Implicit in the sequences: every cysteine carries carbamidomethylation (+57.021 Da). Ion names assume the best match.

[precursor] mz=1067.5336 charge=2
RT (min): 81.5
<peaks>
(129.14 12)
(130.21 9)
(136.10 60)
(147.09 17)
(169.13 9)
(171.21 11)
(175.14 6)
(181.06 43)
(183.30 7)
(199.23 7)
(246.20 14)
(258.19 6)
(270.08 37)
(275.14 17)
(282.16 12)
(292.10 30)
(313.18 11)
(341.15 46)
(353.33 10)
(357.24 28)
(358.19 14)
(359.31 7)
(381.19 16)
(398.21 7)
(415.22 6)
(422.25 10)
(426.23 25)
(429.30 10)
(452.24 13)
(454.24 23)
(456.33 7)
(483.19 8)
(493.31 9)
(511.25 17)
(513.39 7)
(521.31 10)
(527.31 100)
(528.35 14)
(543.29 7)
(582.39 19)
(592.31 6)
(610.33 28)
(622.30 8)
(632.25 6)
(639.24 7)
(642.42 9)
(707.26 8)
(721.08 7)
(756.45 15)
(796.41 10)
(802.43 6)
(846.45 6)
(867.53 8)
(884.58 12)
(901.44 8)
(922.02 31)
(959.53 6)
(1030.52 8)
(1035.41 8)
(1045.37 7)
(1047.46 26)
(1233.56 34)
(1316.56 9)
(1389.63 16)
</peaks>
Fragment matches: y1 (147.09); y2 (246.20); y5 (527.31); y6 (642.42); y7 (756.45); y8 (884.58); y9 (1047.46); y10 (1233.56); y12 (1389.63); y17 2+ (922.02); b2 (292.10); b6 (632.25); b8 (802.43); b9 (901.44); y1-H2O (129.14); y3-H2O (341.15); y8-NH3 (867.53); y9-NH3 (1030.52); b2-NH3 (275.14); b4-NH3 (429.30); b5-H2O (543.29); y5 iso1 (528.35)
Suggested sequence: YQPGDALGVWYQNDPALVK (prob. 0.99)
Modifications: none | Molecular formula: C99H144N24O29 | Calculated mass: 2133.0531 Da | Error: -0.2 ppm | Share of listed intensity explained: 44% | Bond coverage: 12 of 18 | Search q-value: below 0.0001 | Observed mass: 2133.053 Da

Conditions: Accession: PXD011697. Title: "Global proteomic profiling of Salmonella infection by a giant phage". Material from Salmonella phage SPN3US was analysed. Experimental condition: material: cells; medium: M9CA medium with glucose. Protease for the digest: trypsin. Tandem mass spectra were obtained on Orbitrap Fusion Lumos. Fragment tolerance: 0.5 m/z.